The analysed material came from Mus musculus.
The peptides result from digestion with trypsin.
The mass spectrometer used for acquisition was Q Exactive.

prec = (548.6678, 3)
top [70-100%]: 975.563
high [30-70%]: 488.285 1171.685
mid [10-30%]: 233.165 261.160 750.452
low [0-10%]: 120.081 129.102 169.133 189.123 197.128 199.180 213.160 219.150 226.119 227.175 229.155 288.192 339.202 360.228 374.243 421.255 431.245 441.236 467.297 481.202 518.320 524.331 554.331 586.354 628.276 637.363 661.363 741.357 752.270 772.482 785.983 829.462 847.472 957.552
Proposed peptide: IIFVPVPQLKSFQK
P(correct): 0.90
Not ruled out: n/a
Modifications: none; Formula: C81H130N18O18; Precursor mass error: +0.3 ppm; Intensity explained: 81%; Cleavages seen: 6 of 13; From protein: Small ribosomal subunit protein eS7 (Rps7, P62082); Location: 61-74; Organism: Mus musculus; Cleavage: one end was not made by the enzyme
Marked peaks: 120.081 is Imm-F, 129.102 is y1-H2O, 169.133 is VP-CO internal, 197.128 is VP internal, 199.180 is a2, 226.119 is PQ internal, 227.175 is b2, 233.165 is IF-CO internal, 261.160 is IF internal, 339.202 is PQL internal, 360.228 is IFV internal, 374.243 is b3, 431.245 is y7-NH3++, 467.297 is PQLK internal, 488.285 is y8++, 554.331 is PQLKS internal, 637.363 is y5, 750.452 is y6, 957.552 is y8-H2O, 975.563 is y8, 1171.685 is y10